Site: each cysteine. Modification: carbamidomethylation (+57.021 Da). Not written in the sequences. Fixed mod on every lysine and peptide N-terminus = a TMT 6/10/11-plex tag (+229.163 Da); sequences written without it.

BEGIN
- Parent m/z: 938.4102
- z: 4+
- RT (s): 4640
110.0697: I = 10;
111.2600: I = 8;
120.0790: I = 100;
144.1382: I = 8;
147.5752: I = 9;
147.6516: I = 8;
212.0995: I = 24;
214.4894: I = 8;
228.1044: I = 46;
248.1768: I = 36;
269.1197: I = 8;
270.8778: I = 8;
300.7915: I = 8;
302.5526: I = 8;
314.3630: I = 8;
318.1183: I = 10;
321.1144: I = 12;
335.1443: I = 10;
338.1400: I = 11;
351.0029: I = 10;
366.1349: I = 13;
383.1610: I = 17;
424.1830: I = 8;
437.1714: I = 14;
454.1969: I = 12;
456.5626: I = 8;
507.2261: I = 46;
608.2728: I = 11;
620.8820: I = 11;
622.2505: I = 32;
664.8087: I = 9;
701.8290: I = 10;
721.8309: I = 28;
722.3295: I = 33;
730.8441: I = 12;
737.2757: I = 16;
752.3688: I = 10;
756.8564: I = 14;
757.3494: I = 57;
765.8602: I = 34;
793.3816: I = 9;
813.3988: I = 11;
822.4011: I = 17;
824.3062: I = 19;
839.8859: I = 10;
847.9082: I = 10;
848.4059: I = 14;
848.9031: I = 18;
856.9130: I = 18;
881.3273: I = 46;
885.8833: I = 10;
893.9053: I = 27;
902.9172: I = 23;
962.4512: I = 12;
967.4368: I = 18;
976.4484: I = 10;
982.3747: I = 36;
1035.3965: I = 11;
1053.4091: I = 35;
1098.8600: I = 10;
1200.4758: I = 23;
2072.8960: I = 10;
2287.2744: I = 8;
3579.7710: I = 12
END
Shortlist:
- QTFTGHESDINAICFFPNGNAFATGSDDATCR 90%
Modified residues: only the fixed ones | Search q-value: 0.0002 | Source protein: Guanine nucleotide-binding protein G(I)/G(S)/G(T) subunit beta-1 (Gnb1, P62874) | Residues: 220-251 | Species: Mus musculus | Measured neutral mass: 3749.612 Da | Order not fixed by the main ion series: Q1-A12, C14-A21, A29-T30, C31-R32
Interpreted peaks: 110.0697 is imm H; 120.0790 is imm F; 212.0995 is int. PN; 269.1197 is int. PNG; 318.1183 is y2-NH3+; 335.1443 is y2+; 383.1610 is int. PNGN; 454.1969 is int. PNGNA; 507.2261 is y4+; 608.2728 is b9-NH3++; 622.2505 is y5+; 664.8087 is b10-NH3++; 721.8309 is b11-NH3++; 722.3295 is b11-NH3++ isotope; 737.2757 is y6+; 756.8564 is b12-H2O++; 757.3494 is b12-NH3++; 765.8602 is b12++; 813.3988 is b13-H2O++; 822.4011 is b13++; 824.3062 is y7+; 881.3273 is y8+; 893.9053 is b14-NH3++; 967.4368 is b15-NH3++; 982.3747 is y9+; 1035.3965 is y10-H2O+; 1053.4091 is y10+; 1200.4758 is y11+

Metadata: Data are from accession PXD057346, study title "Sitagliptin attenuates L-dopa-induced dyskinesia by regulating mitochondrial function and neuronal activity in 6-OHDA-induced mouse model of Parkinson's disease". The biological material was derived from Mus musculus. The study tests whether sitagliptin, an antidiabetic drug, reduces L-dopa-induced dyskinesia in a mouse model of Parkinson's disease made by unilateral 6-OHDA lesion. Lesioned mice received L-dopa with vehicle or with sitagliptin for 11 days, and striatal proteomes were compared by TMT 11-plex labelling with high-pH fractionation. Experimental condition: run type: fraction series; material: striatum; mixed conditions: vehicle + L-dopa and sitagliptin + L-dopa; fraction: fraction 03. The sample was digested using trypsin. How were the spectra acquired? On Orbitrap Exploris 240, using HCD.